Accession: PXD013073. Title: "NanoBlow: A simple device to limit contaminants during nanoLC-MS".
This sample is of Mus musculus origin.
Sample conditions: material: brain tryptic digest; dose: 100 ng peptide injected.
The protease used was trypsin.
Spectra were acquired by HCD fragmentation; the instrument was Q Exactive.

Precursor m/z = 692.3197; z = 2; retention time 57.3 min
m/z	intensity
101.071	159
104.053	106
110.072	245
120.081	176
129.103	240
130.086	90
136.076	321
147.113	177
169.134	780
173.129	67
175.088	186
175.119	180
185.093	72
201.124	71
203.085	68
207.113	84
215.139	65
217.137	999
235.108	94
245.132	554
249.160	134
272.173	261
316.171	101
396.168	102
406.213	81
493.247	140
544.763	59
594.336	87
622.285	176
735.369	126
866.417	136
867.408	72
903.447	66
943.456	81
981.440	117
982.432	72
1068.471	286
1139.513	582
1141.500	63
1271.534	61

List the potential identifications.
LMASDMIESC[Carbamidomethyl]VK
Estimated probability: 99%

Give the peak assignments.
M immonium (104.053), y1-H2O (129.103), y1-NH3 (130.086), y1 (147.113), int MA (203.085), a2 (217.137), b2 (245.132), b3 (316.171), y3 (406.213), y4 (493.247), y5 (622.285), y6 (735.369), y7 (866.417), y8 (981.440), y9 (1068.471), y10 (1139.513)

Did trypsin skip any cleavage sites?
Missed cleavages: none.

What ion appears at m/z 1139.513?
m/z 1139.513 is due to y10, that is, the last 10 residues (ASDMIESCVK), charge 1+.

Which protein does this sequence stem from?
Calcium-dependent secretion activator 1 (Cadps, Q80TJ1), residues 1100 to 1111.